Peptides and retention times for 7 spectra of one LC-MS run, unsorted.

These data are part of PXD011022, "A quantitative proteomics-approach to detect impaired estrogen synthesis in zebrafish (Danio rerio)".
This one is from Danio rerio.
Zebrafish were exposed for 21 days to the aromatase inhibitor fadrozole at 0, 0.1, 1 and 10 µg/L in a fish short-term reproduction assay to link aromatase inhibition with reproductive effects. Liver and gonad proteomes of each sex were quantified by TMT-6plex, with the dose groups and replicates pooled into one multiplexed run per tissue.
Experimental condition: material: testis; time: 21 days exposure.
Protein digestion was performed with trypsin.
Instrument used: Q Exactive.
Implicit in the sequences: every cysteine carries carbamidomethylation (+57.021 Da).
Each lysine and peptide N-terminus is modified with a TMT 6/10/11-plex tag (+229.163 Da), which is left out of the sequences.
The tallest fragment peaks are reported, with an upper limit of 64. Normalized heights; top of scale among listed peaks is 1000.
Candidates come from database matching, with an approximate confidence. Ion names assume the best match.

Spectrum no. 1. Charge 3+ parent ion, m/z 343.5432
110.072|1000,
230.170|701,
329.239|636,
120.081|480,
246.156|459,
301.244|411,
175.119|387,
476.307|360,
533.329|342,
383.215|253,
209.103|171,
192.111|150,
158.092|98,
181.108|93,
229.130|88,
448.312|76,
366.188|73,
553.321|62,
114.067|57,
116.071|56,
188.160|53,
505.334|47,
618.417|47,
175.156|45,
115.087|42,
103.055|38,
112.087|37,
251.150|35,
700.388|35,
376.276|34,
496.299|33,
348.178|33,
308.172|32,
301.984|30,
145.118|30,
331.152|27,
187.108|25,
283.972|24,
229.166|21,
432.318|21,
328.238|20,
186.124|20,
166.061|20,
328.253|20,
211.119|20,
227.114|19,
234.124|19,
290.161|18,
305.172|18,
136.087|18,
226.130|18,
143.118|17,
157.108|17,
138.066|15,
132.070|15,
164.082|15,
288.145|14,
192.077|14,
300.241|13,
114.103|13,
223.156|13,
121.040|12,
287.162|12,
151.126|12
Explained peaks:
mz,ion
175.119,y1
246.156,y2
383.215,y3
192.111,y3++
496.299,y4
553.321,y5
700.388,y6
329.239,b1
476.307,b2
533.329,b3
157.108,y1-H2O
158.092,y1-NH3
229.130,y2-NH3
366.188,y3-NH3
301.244,a1
448.312,a2
505.334,a3
181.108,internal-HA-CO
209.103,internal-HA
223.156,internal-LH-CO
251.150,internal-LH
308.172,internal-GLH
110.072,imm. H
112.087,imm. R-NH3
120.081,imm. F
230.170,intact tag
Peptide: VFGLHAR - 0.99
Eluted at 22.1 min

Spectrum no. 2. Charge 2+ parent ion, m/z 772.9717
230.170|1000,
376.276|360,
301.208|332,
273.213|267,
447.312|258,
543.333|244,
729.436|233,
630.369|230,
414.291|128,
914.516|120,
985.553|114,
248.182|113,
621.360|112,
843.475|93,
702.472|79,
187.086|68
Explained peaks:
mz,ion
376.276,y1
447.312,y2
702.472,y5
301.208,b1
414.291,b2
543.333,b3
630.369,b4
729.436,b5
843.475,b6
914.516,b7
985.553,b8
273.213,a1
230.170,intact tag
Peptide: ALESVNAALAK - 0.99
Eluted at 41.5 min

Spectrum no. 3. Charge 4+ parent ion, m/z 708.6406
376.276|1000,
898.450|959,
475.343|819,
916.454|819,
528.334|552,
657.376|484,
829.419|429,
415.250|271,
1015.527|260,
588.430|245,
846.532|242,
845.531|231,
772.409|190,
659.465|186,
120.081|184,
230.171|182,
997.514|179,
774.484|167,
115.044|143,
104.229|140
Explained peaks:
mz,ion
376.276,y1
475.343,y2
588.430,y3
659.465,y4
774.484,y5
845.531,y6
415.250,b2
528.334,b3
657.376,b4
772.409,b5
829.419,b6
916.454,b7
1015.527,b8
898.450,b7-H2O
997.514,b8-H2O
120.081,imm. F
230.171,intact tag
846.532,y6 M+1
Peptide: NAIEDGSVVAGAGAFEVAVADALVK - 0.99
Eluted at 121.5 min

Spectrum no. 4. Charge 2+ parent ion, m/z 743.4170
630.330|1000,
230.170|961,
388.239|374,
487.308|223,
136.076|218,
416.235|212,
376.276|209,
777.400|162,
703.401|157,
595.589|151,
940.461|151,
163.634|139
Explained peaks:
mz,ion
376.276,y1
416.235,b2
630.330,b4
777.400,b5
940.461,b6
388.239,a2
487.308,a3
136.076,imm. Y
230.170,intact tag
Peptide: GEVDFYLGK - 0.99
Eluted at 52.2 min

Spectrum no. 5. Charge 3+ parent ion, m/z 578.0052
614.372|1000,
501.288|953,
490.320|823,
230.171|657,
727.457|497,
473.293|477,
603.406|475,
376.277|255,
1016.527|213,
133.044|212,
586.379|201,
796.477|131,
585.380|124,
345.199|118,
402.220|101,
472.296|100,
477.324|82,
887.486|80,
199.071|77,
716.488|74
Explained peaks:
mz,ion
376.277,y1
490.320,y2
603.406,y3
716.488,y4
345.199,b1
402.220,b2
501.288,b3
614.372,b4
727.457,b5
887.486,b6
1016.527,b7
586.379,y3-NH3
473.293,a3
133.044,imm. C(cam)
230.171,intact tag
Peptide: DGVILCELINK - 0.99
Eluted at 85.5 min

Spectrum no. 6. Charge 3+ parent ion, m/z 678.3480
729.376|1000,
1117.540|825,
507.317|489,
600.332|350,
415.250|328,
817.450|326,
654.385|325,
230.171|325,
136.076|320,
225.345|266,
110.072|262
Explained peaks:
mz,ion
507.317,y2
654.385,y3
817.450,y4
415.250,b2
600.332,b4
729.376,b5
1117.540,b9
136.076,imm. Y
230.171,intact tag
Peptide: GQGQEVSSDVYFMK - 0.99
Eluted at 44.5 min

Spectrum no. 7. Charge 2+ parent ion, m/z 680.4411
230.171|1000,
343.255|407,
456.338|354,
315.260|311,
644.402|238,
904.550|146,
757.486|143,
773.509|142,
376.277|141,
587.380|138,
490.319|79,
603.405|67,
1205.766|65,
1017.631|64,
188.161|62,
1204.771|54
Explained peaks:
mz,ion
376.277,y1
490.319,y2
603.405,y3
773.509,y5
904.550,y6
1017.631,y7
343.255,b1
456.338,b2
587.380,b3
644.402,b4
757.486,b5
315.260,a1
230.171,intact tag
Peptide: LLMGLLNK - 0.99
Eluted at 101.8 min